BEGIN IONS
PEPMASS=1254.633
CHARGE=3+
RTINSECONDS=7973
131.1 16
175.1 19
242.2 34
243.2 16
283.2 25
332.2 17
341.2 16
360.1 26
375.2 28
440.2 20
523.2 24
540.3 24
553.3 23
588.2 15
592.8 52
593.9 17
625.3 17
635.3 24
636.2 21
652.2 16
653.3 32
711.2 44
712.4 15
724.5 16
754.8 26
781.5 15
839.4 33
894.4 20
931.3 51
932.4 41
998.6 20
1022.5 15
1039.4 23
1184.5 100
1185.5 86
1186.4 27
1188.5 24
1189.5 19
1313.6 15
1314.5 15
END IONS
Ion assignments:
  1184.5 y11
  1185.5 y11 iso1
  592.8 y11^2
  931.3 y8
  711.2 y6
  242.2 b2
  360.1 y3
  635.3 b7-NH3
  523.2 y4
  894.4 b9
  998.6 y18-H2O^2
  175.1 y1
  652.2 b7
  712.4 y6 iso1
  1313.6 y12
  1314.5 y12 iso1
Possible identities:
  LQPGQGAEIADTVIQNLLM[Oxidation]NLNVEPGVGYSTYGQR (confidence 90%)
Mods: oxidation on M19; Elemental formula: C163H261N45O55S; Calculated monoisotopic mass: 3760.8730 Da; Intensity explained: 52%; Bonds covered: 10 of 34; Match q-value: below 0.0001; Source protein: Uncharacterized protein (SPN3US_0223, G5DEW6); Position in protein: 322-356; Taxon: Salmonella phage; Measured neutral mass: 3760.877 Da; Residues the ladder does not order: L1-Q2, P3-A7, E8-I9, A10-V23, P25-V27, G28-Y29, S30-T31, G33-Q34

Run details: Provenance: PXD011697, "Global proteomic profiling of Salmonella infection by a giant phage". The origin of the sample is Salmonella phage SPN3US. Conditions of this sample: material: cells; medium: M9CA medium with glucose. The digesting enzyme was trypsin. The measurements were made on Orbitrap Fusion Lumos. Expect fragment mass errors of up to 0.5 m/z.